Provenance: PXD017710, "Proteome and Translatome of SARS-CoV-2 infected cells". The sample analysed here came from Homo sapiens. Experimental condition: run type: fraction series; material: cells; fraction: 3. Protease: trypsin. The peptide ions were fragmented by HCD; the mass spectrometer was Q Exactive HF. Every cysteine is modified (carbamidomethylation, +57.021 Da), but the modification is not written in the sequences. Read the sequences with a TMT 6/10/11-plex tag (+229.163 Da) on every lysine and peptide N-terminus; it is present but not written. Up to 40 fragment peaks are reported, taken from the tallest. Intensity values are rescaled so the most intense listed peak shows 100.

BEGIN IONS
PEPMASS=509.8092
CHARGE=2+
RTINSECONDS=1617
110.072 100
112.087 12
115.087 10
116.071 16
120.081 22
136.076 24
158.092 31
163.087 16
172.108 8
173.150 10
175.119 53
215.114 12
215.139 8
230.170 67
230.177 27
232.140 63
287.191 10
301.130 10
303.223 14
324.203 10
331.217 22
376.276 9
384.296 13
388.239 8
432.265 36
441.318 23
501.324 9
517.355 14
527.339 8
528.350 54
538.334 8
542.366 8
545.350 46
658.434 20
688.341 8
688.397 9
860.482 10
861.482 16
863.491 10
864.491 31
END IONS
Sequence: TTIIEGR - almost certain
Modified residues: only the fixed ones
Mass error: +1.7 ppm
Share of listed intensity explained: 46%
Bonds covered: 6 of 6
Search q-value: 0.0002
Protein match: Large ribosomal subunit protein mL66 (MRPS18A, Q9NVS2)
Protein's organism: Homo sapiens
Order not shown by the fragments: none
Fragment matches:
m/z 112.087: R-NH3 immonium
m/z 158.092: y1-NH3+
m/z 175.119: y1+
m/z 215.114: y2-NH3+
m/z 230.170: cleaved tag
m/z 232.140: y2+
m/z 303.223: a1+
m/z 331.217: b1+
m/z 432.265: b2+
m/z 517.355: a3+
m/z 527.339: b3-H2O+
m/z 545.350: b3+
m/z 658.434: b4+
m/z 688.397: y6+